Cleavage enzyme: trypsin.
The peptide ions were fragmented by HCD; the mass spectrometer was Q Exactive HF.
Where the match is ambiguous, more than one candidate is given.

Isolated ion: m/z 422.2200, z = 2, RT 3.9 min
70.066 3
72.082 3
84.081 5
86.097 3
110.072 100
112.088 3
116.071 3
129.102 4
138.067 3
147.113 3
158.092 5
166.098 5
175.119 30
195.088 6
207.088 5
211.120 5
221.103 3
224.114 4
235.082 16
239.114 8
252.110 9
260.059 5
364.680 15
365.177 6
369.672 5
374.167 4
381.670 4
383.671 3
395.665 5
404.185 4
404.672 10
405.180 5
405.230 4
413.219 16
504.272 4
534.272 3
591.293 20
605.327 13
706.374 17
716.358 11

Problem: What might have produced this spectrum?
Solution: HTTLSER [secure, 99%]

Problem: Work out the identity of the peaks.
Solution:
175.119  y1
605.327  y5
706.374  y6
239.114  b2
158.092  y1-NH3
374.167  y3-NH3
221.103  b2-H2O
211.120  a2
413.219  parent-H2O^2
86.097  immonium L/I
110.072  immonium H
112.088  immonium R-NH3

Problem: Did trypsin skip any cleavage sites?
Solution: Count: 0.

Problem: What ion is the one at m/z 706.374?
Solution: m/z: 706.374 | Ion: y6 | Description: the last 6 residues (TTLSER), charge 1+

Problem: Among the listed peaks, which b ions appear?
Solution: b2.

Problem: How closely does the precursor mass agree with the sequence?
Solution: Theoretical m/z 422.2196; mass error +1.0 ppm.